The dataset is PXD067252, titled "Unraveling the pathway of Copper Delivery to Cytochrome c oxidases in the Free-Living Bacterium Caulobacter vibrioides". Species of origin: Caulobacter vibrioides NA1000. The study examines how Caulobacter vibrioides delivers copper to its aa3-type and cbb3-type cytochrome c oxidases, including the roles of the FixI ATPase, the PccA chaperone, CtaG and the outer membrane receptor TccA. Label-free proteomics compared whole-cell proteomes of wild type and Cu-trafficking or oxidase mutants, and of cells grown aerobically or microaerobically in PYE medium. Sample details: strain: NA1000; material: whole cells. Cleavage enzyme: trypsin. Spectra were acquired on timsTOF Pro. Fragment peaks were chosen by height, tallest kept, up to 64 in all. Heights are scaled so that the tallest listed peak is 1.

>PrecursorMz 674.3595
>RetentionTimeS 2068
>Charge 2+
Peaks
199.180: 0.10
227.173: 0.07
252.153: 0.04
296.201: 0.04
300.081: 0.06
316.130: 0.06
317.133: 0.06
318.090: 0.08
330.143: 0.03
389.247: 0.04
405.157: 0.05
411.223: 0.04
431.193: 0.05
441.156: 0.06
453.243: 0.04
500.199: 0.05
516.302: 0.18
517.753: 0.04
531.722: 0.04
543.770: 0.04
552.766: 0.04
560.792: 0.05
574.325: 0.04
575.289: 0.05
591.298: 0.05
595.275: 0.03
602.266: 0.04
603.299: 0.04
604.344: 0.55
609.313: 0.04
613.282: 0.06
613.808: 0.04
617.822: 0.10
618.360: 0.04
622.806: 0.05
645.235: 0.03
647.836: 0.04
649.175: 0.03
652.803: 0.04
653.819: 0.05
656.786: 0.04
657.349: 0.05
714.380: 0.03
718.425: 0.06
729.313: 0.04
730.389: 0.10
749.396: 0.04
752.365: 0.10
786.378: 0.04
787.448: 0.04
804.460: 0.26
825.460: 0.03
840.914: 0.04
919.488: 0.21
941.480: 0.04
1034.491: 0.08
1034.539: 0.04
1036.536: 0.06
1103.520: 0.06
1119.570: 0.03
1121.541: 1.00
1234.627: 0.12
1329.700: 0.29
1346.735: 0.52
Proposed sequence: LLSDDSLSQTLR (firm, 99%)
Theoretical neutral mass: 1346.7042 Da
Backbone bonds with an ion: 7 of 11
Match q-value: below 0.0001
Protein: DNA mismatch repair protein MutS (mutS, Q9AC54)
Position in protein: 196-207
Fragment annotation: 389.25 -> y3, 604.34 -> y5, 804.46 -> y7, 919.49 -> y8, 1034.49 -> y9, 517.75 -> y9++, 1121.54 -> y10, 1234.63 -> y11, 617.82 -> y11++, 227.17 -> b2, 1103.52 -> y10-H2O, 552.77 -> y10-NH3++, 609.31 -> y11-NH3++, 296.20 -> b3-H2O, 411.22 -> b4-H2O, 613.28 -> b6-H2O, 199.18 -> a2, 300.08 -> internal SDD-H2O, 318.09 -> internal SDD